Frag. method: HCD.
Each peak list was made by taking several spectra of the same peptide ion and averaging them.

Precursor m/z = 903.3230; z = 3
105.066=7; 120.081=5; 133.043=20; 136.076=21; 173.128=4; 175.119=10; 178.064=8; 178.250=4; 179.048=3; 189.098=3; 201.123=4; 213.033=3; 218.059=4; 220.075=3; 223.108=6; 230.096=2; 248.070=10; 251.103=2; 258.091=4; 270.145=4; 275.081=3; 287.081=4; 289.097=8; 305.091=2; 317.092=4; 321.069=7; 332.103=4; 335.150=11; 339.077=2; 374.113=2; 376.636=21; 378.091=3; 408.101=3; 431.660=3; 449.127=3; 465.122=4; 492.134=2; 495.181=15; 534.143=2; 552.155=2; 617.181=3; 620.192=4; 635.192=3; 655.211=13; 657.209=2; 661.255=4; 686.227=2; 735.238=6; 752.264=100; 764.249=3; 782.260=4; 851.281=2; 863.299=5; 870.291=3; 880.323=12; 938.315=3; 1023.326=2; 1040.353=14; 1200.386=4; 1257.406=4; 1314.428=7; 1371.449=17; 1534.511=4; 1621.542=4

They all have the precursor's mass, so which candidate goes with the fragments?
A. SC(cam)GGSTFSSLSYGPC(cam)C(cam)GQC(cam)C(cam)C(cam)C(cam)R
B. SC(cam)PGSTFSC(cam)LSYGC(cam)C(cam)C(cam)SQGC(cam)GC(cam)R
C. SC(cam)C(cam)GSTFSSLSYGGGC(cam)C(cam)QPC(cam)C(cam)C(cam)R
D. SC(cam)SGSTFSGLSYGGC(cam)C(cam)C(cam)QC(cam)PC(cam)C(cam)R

C fits best. The b and y ion matches total 7 for A, 3 for B, 19 for C and 9 for D.

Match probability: 0.99
Peak assignments:
Imm-F	120.08
Imm-C(cam)	133.04
Imm-Y	136.08
SL-CO internal	173.13
y1	175.12
SL internal	201.12
C(cam)G internal	218.06
a2	220.08
SY-CO internal	223.11
PC(cam)-CO internal	230.10
b2	248.07
SY internal	251.10
PC(cam) internal	258.09
GGC(cam) internal	275.08
C(cam)GS-H2O internal	287.08
C(cam)Q internal	289.10
C(cam)GS internal	305.09
C(cam)C(cam) internal	321.07
GGGC(cam) internal	332.10
y2	335.15
y5++	376.64
C(cam)C(cam)G internal	378.09
b3	408.10
C(cam)C(cam)Q internal	449.13
b4	465.12
y3	495.18
b5-H2O	534.14
b5	552.16
b6-H2O	635.19
y4	655.21
y11++	686.23
y5-NH3	735.24
y5	752.26
b7-H2O	782.26
y6-NH3	863.30
y6	880.32
y7-NH3	1023.33
y7	1040.35
y8	1200.39
y9	1257.41
y10	1314.43
y11	1371.45
y12	1534.51
y13	1621.54